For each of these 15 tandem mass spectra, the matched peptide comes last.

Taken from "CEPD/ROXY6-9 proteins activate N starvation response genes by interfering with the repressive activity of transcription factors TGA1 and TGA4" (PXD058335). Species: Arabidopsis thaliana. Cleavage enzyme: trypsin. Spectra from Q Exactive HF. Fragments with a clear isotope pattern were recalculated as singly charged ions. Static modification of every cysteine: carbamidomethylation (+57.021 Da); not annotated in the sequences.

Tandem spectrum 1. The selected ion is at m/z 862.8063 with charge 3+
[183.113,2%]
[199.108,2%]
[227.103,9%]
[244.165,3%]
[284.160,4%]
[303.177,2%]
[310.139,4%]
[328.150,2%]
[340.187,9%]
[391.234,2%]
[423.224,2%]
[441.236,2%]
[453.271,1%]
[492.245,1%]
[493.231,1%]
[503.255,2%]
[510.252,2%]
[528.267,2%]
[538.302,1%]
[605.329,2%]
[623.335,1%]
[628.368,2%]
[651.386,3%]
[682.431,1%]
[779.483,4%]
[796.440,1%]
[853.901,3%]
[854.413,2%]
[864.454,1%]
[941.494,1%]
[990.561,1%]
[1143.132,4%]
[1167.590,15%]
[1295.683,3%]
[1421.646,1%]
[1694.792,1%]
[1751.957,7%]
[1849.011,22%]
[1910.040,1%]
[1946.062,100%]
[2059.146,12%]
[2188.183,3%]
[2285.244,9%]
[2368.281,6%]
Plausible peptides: {"ISTPELPPPVFIKPESPEPVSTPK": "very likely, 90%"}
What each peak is: b2-H2O 183.113, TP internal 199.108, PE internal 227.103, y2 244.165, b3-H2O 284.160, TPE-H2O internal 310.139, TPE internal 328.150, PEL internal 340.187, PPPV internal 391.234, PEPV internal 423.224, TPEL internal 441.236, b5-H2O 510.252, b5 528.267, PPPVF internal 538.302, b6-H2O 623.335, y6 628.368, PPPVFI internal 651.386, PPVFIK internal 682.431, y9 941.494, y21++ 1143.132, y11 1167.590, y12 1295.683, y16 1751.957, y17 1849.011, y18 1946.062, y19 2059.146, y20 2188.183, y21 2285.244, y22-H2O 2368.281

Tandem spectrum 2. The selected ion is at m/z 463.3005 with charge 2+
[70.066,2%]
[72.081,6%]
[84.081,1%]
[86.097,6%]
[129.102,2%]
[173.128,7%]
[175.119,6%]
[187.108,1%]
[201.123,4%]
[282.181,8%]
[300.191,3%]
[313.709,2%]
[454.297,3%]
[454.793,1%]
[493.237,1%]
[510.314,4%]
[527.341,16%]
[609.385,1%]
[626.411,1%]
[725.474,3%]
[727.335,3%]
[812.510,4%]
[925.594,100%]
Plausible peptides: {"LSVVPVRR": "near certain, 99%"}
What each peak is: P immonium 70.066, V immonium 72.081, L/I immonium 86.097, a2 173.128, y1 175.119, SV internal 187.108, b2 201.123, b3-H2O 282.181, b3 300.191, y5++ 313.709, precursor-H2O++ 454.297, y4-NH3 510.314, y4 527.341, y5-NH3 609.385, y5 626.411, y6 725.474, y7 812.510, precursor 925.594

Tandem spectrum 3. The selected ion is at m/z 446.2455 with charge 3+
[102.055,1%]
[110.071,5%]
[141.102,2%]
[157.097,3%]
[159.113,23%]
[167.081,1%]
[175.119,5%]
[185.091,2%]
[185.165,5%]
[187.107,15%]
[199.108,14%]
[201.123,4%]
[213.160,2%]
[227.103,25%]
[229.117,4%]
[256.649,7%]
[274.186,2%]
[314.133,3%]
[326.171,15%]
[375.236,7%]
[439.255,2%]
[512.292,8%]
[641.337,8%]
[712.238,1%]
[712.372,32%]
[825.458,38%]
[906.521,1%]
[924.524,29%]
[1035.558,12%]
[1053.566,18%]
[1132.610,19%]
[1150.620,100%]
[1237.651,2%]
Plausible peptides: {"VSPEVIAEHTVR": "near certain, 99%"}
What each peak is: E immonium 102.055, H immonium 110.071, SP-CO internal 157.097, a2 159.113, SP-H2O internal 167.081, y1 175.119, SP internal 185.091, VI-CO internal 185.165, b2 187.107, PE-CO internal 199.108, TV internal 201.123, VI internal 213.160, PE internal 227.103, EV internal 229.117, y4++ 256.649, y2 274.186, SPE internal 314.133, PEV internal 326.171, y3 375.236, PEVI internal 439.255, y4 512.292, y5 641.337, y6 712.372, y7 825.458, y8-H2O 906.521, y8 924.524, y9-H2O 1035.558, y9 1053.566, y10-H2O 1132.610, y10 1150.620, y11 1237.651

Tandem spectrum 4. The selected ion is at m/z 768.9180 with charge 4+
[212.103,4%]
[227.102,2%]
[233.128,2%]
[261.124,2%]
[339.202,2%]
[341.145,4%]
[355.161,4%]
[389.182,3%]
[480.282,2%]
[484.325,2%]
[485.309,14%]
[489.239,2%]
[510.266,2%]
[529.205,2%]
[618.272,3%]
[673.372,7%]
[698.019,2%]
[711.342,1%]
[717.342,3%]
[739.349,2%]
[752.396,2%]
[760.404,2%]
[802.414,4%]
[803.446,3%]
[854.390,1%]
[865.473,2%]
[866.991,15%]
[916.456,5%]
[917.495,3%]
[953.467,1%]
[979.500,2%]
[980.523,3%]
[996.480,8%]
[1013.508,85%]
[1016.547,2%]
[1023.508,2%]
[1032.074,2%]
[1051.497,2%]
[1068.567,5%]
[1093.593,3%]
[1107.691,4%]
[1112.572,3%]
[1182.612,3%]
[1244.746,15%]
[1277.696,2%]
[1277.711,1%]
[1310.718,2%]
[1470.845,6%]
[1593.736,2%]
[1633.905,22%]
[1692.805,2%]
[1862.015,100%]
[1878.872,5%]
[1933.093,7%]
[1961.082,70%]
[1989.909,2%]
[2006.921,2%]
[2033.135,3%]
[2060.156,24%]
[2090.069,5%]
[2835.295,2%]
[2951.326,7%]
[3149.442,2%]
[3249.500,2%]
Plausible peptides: {"RLTIPVNTVIHPEYVEVVPNEGMPLQK": "near certain, 99%"}
What each peak is: PN internal 212.103, PE internal 227.102, PLQ internal 339.202, PNE internal 341.145, b4 484.325, y4 485.309, PNEGM internal 529.205, y6 673.372, PEYVEV internal 717.342, y20+++ 760.404, y7 802.414, b15++ 866.991, y8 916.456, y9-NH3 996.480, y9 1013.508, b10 1107.691, y10 1112.572, b11 1244.746, b13 1470.845, b14 1633.905, b16 1862.015, a17 1933.093, b17 1961.082, b18 2060.156

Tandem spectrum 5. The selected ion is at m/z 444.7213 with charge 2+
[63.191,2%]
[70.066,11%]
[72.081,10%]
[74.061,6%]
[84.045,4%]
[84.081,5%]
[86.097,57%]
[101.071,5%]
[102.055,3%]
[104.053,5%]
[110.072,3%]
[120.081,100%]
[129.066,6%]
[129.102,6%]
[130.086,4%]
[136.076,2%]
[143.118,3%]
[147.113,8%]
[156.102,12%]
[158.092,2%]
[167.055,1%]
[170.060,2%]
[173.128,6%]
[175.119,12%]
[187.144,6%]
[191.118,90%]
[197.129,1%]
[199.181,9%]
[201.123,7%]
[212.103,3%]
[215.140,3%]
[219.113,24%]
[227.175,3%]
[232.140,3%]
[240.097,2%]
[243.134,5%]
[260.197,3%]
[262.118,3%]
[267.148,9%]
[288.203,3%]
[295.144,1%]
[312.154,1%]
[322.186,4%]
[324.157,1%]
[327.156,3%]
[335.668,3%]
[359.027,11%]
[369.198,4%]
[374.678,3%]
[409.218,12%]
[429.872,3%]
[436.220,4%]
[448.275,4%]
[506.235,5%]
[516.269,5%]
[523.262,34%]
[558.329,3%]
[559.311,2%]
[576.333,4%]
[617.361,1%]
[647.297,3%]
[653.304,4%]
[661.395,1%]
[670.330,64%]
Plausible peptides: {"AFFNSFR": "near certain, 98%"}
What each peak is: F immonium 120.081, y1-NH3 158.092, y1 175.119, a2 191.118, b2 219.113, FN internal 262.118, FF-CO internal 267.148, FF internal 295.144, y2 322.186, y5-NH3++ 327.156, y5++ 335.668, y3 409.218, y4-NH3 506.235, y4 523.262, y5-NH3 653.304, y5 670.330

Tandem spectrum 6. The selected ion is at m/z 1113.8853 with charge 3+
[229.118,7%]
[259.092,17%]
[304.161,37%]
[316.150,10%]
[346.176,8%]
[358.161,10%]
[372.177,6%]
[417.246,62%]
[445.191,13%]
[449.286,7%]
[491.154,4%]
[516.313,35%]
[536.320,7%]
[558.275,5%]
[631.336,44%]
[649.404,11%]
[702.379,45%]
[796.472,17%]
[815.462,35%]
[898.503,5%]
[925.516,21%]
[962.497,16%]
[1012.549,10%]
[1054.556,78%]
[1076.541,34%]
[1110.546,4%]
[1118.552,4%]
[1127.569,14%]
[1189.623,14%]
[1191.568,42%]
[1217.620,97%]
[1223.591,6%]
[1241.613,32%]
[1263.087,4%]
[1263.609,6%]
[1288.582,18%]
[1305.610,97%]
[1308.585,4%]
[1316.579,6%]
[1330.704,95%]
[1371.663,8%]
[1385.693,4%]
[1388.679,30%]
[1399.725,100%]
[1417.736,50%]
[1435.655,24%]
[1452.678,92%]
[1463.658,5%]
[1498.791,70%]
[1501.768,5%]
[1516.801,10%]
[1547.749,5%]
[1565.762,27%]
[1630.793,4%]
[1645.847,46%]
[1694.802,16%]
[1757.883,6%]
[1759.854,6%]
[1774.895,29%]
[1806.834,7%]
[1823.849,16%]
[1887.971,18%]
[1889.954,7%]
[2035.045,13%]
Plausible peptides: {"VIVHSLFEEYLSVEELFNDNM(ox)LADVIER": "near certain, 99%"}
What each peak is: VE internal 229.118, EE internal 259.092, y2 304.161, SVE internal 316.150, VEE internal 358.161, EEL internal 372.177, y3 417.246, SVEE internal 445.191, b4 449.286, NDNM(ox) internal 491.154, y4 516.313, b5 536.320, y5 631.336, b6 649.404, y6 702.379, b7 796.472, y7 815.462, y8-CH4SO 898.503, b8 925.516, y8 962.497, y9-CH4SO 1012.549, b9 1054.556, y9 1076.541, y10-CH4SO 1127.569, a10 1189.623, y10 1191.568, b10 1217.620, y11-CH4SO 1241.613, b21++ 1263.087, y11-NH3 1288.582, y11 1305.610, b11 1330.704, y12-CH4SO 1388.679, b12-H2O 1399.725, b12 1417.736, y12-NH3 1435.655, y12 1452.678, b13-H2O 1498.791, y13-CH4SO 1501.768, b13 1516.801, y13-H2O 1547.749, y13 1565.762, b14 1645.847, y14 1694.802, y15-CH4SO 1759.854, b15 1774.895, y15-NH3 1806.834, y15 1823.849, b16 1887.971, b17 2035.045

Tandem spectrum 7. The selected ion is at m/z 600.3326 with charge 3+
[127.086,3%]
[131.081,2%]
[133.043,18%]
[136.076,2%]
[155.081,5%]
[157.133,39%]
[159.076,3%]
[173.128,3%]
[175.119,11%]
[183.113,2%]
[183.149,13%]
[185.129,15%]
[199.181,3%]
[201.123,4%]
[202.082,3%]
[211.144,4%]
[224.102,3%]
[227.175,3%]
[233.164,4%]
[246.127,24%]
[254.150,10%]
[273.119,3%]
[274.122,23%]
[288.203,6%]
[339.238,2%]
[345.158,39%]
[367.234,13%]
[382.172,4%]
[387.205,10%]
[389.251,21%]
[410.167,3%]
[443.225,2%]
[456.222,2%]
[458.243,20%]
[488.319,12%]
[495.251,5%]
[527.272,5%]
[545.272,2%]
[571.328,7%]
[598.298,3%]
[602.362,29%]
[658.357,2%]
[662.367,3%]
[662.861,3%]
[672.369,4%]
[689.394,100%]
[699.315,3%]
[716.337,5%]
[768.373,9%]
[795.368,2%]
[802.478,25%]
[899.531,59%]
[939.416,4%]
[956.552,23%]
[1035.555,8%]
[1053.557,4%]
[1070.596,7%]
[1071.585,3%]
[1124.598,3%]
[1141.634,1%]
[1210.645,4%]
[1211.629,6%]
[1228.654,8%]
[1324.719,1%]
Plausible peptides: {"AICILSANGPISNVTLR": "near certain, 99%"}
What each peak is: GP-CO internal 127.086, SA-CO internal 131.081, C(cam) immonium 133.043, GP internal 155.081, a2 157.133, SA internal 159.076, LS-CO internal 173.128, y1 175.119, LS-H2O internal 183.113, PI-CO internal 183.149, b2 185.129, IL-CO internal 199.181, LS internal 201.123, SN internal 202.082, PI internal 211.144, IL internal 227.175, IC-CO internal 246.127, SAN internal 273.119, IC internal 274.122, y2 288.203, b3 345.158, ICI internal 387.205, y3 389.251, b4 458.243, y4 488.319, b5 571.328, y5 602.362, b6 658.357, y13-H2O++ 662.367, y13-NH3++ 662.861, y6-NH3 672.369, y6 689.394, y7 802.478, y8 899.531, y9 956.552, y10 1070.596, y11-NH3 1124.598, y11 1141.634, y12-H2O 1210.645, y12-NH3 1211.629, y12 1228.654, y13-NH3 1324.719

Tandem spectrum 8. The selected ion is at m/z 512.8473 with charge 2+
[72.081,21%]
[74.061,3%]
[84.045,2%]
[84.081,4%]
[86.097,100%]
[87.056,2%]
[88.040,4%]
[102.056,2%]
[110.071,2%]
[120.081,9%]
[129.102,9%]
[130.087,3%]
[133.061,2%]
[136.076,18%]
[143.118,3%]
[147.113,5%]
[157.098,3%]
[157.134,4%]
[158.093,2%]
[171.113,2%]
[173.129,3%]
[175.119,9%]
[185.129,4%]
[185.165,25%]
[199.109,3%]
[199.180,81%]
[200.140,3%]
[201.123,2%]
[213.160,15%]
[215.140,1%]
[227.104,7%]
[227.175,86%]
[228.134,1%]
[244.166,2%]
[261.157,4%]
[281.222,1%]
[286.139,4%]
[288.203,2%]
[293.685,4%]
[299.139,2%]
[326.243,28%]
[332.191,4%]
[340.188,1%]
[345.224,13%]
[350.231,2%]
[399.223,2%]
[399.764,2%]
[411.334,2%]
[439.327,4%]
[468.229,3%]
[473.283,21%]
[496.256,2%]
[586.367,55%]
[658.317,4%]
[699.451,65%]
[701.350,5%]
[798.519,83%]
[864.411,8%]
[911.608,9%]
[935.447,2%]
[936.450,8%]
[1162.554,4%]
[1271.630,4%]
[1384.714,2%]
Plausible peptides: {"LLVIIQGLR": "near certain, 99%"}
What each peak is: V immonium 72.081, Q-NH3 immonium 84.045, L/I immonium 86.097, GL-CO internal 143.118, y1-NH3 158.093, GL internal 171.113, y1 175.119, LV-CO internal 185.165, a2 199.180, LV internal 213.160, b2 227.175, y2 288.203, y5++ 293.685, b3 326.243, y3 345.224, y6++ 350.231, y7++ 399.764, a4 411.334, b4 439.327, y4 473.283, y5 586.367, y6 699.451, y7 798.519, y8 911.608

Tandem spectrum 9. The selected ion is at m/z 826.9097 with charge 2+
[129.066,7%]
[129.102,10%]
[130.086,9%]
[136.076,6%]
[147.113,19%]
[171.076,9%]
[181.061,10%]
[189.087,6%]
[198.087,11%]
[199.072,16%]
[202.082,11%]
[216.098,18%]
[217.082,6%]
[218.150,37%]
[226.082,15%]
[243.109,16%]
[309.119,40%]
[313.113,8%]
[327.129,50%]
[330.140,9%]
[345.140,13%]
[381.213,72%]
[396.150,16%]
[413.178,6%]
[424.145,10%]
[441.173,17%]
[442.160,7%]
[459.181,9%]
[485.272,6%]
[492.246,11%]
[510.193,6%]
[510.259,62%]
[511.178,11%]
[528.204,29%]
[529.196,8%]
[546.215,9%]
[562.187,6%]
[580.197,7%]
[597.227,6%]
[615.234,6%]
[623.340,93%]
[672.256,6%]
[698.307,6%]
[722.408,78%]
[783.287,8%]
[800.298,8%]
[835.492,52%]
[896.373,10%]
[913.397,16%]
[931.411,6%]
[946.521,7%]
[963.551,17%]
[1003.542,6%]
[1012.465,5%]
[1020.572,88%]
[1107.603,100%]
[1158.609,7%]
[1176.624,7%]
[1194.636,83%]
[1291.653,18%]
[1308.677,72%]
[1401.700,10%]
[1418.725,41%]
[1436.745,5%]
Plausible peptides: {"ESQNSSGQIVLEYAK": "near certain, 99%"}
What each peak is: y1-H2O 129.102, y1-NH3 130.086, Y immonium 136.076, y1 147.113, a2 189.087, SQ-H2O internal 198.087, b2-H2O 199.072, NS internal 202.082, SQ internal 216.098, b2 217.082, y2 218.150, QN internal 243.109, b3-H2O 327.129, SQN internal 330.140, b3 345.140, y3 381.213, b4-H2O 441.173, b4-NH3 442.160, b4 459.181, y4-H2O 492.246, y4 510.259, b5-H2O 528.204, b5 546.215, b6-H2O 615.234, y5 623.340, b7-H2O 672.256, y6 722.408, y7 835.492, b9-H2O 913.397, b9 931.411, y8-NH3 946.521, y8 963.551, y9-NH3 1003.542, b10-H2O 1012.465, y9 1020.572, y10 1107.603, y11-H2O 1176.624, y11 1194.636, y12-NH3 1291.653, y12 1308.677, y13-H2O 1418.725, y13 1436.745

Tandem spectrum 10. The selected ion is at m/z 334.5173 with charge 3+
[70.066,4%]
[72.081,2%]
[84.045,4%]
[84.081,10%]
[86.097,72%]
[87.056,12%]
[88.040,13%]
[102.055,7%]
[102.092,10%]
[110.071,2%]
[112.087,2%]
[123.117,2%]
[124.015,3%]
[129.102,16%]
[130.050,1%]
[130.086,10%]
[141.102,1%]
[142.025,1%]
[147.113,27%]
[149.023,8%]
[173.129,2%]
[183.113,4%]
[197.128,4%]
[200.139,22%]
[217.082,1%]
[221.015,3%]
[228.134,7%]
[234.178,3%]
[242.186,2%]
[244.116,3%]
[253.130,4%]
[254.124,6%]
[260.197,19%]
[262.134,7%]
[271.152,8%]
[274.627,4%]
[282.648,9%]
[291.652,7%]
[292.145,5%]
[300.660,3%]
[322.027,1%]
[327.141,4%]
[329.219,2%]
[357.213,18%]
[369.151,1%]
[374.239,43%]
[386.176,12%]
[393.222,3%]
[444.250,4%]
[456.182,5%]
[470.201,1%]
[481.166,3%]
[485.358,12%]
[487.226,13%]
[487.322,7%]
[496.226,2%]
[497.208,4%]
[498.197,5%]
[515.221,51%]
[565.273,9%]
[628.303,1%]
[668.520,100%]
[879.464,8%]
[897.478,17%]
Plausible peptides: {"NRDEINLK": "near certain, 99%"}
What each peak is: E-H2O immonium 84.045, K-NH3 immonium 84.081, L/I immonium 86.097, a1 87.056, D immonium 88.040, E immonium 102.055, R-NH3 immonium 112.087, y1-H2O 129.102, y1-NH3 130.086, y1 147.113, IN-CO internal 200.139, IN internal 228.134, y2-H2O 242.186, b2-NH3 254.124, y2 260.197, b2 271.152, y3-NH3 357.213, b3-NH3 369.151, y3 374.239, b3 386.176, y7++ 444.250, a4 487.226, y4 487.322, b4-H2O 497.208, b4-NH3 498.197, b4 515.221, b5 628.303

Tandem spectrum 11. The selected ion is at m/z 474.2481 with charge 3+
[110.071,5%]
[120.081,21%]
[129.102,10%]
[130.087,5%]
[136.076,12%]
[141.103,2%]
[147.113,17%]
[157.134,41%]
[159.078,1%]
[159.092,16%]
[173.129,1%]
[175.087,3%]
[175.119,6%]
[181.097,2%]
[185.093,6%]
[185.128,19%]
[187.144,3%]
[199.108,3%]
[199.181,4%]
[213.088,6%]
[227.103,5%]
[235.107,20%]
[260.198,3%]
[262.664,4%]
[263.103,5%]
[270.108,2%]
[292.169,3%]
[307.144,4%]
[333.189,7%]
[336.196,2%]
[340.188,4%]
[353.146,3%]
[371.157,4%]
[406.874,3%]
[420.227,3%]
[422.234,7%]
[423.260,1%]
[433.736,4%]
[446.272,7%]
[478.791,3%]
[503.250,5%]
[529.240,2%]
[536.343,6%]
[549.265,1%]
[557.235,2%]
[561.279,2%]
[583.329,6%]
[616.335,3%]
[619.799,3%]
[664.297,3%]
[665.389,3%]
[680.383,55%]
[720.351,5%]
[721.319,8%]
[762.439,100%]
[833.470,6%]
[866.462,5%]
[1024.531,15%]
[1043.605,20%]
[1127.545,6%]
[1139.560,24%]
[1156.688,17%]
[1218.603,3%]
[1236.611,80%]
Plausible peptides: {"ALPDGTWPHLSAR": "near certain, 99%"}
What each peak is: H immonium 110.071, a2 157.134, GT internal 159.078, W immonium 159.092, y1 175.119, PD-CO internal 185.093, b2 185.128, PD internal 213.088, PDG internal 270.108, y5++ 292.169, y3 333.189, PDGT internal 371.157, y7++ 433.736, y4 446.272, PDGTW internal 557.235, y10-H2O++ 561.279, y5 583.329, y6 680.383, y7 866.462, y9 1024.531, y10 1139.560, y11-H2O 1218.603, y11 1236.611

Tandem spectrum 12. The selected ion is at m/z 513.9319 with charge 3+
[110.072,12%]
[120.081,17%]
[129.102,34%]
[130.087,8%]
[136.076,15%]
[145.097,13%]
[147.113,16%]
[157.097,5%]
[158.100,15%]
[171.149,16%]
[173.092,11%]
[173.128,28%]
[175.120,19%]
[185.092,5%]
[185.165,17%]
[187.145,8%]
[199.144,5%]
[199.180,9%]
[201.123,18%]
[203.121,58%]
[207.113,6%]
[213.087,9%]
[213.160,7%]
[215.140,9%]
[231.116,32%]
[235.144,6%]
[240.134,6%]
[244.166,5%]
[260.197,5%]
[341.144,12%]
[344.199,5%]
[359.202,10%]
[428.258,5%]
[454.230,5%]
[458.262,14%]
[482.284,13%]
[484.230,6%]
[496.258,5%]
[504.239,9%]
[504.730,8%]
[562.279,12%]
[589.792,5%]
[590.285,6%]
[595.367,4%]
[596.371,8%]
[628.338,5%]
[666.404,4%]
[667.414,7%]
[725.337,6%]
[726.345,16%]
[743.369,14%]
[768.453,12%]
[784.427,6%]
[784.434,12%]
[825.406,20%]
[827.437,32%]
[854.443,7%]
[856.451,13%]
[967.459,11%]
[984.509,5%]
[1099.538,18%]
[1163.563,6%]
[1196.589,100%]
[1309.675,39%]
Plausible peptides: {"MVLPDQIDDTHKK": "near certain, 99%"}
What each peak is: H immonium 110.072, y1-H2O 129.102, y1-NH3 130.087, y1 147.113, PD-CO internal 185.092, VL-CO internal 185.165, a2 203.121, PD internal 213.087, VL internal 213.160, b2 231.116, PDQ internal 341.144, b3 344.199, LPDQ internal 454.230, y10-H2O++ 589.792, y10-NH3++ 590.285, y5 628.338, y6-NH3 726.345, y6 743.369, y7 856.451, y8 984.509, y9 1099.538, y10 1196.589, y11 1309.675

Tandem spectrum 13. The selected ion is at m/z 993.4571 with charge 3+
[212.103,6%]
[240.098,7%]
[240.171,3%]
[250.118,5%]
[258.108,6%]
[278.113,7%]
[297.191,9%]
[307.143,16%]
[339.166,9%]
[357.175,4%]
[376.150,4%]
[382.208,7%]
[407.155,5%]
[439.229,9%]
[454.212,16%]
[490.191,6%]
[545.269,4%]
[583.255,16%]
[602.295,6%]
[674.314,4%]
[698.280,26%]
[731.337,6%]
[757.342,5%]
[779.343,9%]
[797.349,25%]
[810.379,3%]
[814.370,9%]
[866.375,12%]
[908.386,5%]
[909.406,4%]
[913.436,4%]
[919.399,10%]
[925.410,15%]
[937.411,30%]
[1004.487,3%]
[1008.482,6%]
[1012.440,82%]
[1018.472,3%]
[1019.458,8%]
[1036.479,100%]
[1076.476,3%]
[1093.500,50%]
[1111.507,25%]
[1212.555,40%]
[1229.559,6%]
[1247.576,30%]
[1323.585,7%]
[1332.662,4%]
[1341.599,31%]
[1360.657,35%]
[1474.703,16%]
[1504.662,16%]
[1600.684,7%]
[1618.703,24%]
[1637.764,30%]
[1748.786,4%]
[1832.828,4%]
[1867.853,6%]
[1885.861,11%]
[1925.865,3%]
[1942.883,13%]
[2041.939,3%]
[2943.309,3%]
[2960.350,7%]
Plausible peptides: {"(ac)-AGSVNGNHSAVGPGINYETVSQVDEFCK": "near certain, 99%"}
What each peak is: GPG internal 212.103, b3-H2O 240.098, NY-CO internal 250.118, b3 258.108, NY internal 278.113, y2 307.143, b4-H2O 339.166, b4 357.175, PGIN internal 382.208, NYE internal 407.155, y3 454.212, PGINY internal 545.269, y4 583.255, PGINYE internal 674.314, y5 698.280, b8 779.343, y6 797.349, b17-H2O++ 810.379, b9 866.375, y7-NH3 908.386, b10-H2O 919.399, y7 925.410, b10 937.411, a11 1008.482, y8 1012.440, b11-H2O 1018.472, b11-NH3 1019.458, b11 1036.479, b12-NH3 1076.476, b12 1093.500, y9 1111.507, y10 1212.555, b14-H2O 1229.559, b14 1247.576, y11-H2O 1323.585, a15 1332.662, y11 1341.599, b15 1360.657, b16 1474.703, y12 1504.662, y13-H2O 1600.684, y13 1618.703, b17 1637.764, b18-H2O 1748.786, b19 1867.853, y16 1885.861, y17-NH3 1925.865, y17 1942.883, y18 2041.939

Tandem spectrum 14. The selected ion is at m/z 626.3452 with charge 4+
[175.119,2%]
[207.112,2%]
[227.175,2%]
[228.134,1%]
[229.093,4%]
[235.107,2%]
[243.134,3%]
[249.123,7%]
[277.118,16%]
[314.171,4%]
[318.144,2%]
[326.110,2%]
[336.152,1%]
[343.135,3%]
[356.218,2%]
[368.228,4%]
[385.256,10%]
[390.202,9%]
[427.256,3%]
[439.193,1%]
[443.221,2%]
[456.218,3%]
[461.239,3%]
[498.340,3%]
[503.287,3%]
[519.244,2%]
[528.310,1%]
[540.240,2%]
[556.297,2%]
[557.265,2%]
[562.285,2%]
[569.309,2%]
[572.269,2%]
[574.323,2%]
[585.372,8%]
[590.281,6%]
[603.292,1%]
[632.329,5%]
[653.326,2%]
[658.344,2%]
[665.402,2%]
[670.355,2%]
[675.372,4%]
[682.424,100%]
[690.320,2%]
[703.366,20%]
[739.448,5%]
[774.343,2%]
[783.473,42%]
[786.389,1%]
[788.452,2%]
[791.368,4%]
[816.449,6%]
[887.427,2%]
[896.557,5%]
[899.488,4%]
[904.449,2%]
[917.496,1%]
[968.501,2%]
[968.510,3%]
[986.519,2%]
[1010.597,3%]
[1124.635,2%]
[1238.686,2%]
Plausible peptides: {"FEILEAITSFLNNNITPSLPLR": "near certain, 99%"}
What each peak is: y1 175.119, SF-CO internal 207.112, IL internal 227.175, LN internal 228.134, NN internal 229.093, SF internal 235.107, EI internal 243.134, a2 249.123, b2 277.118, LEA internal 314.171, NNN internal 343.135, EIL internal 356.218, y3-NH3 368.228, y3 385.256, b3 390.202, ILEA internal 427.256, LNNN internal 456.218, y4 498.340, b4 503.287, y5 585.372, b5 632.329, y6-NH3 665.402, a6 675.372, y6 682.424, b6 703.366, y7 783.473, a7 788.452, b7 816.449, y8 896.557, b8-H2O 899.488, b8 917.496, b9-H2O 986.519, y9 1010.597, y10 1124.635, y11 1238.686

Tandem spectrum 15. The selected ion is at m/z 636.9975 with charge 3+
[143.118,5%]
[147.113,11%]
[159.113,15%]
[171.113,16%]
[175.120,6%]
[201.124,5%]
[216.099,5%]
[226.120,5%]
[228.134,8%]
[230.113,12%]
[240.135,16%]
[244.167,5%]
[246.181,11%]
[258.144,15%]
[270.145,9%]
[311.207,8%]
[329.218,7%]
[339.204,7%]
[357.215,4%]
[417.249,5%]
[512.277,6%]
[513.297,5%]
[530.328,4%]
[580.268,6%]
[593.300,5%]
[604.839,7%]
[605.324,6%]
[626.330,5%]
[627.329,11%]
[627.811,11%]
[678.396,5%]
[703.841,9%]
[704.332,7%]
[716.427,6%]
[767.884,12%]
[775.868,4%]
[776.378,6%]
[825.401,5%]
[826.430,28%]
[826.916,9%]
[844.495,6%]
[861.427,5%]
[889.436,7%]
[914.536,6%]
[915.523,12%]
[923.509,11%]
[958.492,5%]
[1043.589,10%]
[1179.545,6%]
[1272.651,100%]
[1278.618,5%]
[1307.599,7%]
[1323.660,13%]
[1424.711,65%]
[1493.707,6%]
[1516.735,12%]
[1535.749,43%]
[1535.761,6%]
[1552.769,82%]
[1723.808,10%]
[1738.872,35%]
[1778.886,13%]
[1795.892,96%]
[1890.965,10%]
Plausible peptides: {"LGSVQTDNTDRPIHEVK": "near certain, 99%"}
What each peak is: a2 143.118, y1 147.113, b2 171.113, NT internal 216.099, VQ internal 228.134, QT internal 230.113, b3-H2O 240.135, y2 246.181, b3 258.144, a4 329.218, b4-H2O 339.204, b4 357.215, y4 512.277, b14++ 767.884, y14++ 826.430, y15-NH3++ 861.427, y16-H2O++ 889.436, y11 1323.660, y12 1424.711, b14-H2O 1516.735, y13-NH3 1535.749, y13 1552.769, y15 1738.872, y16 1795.892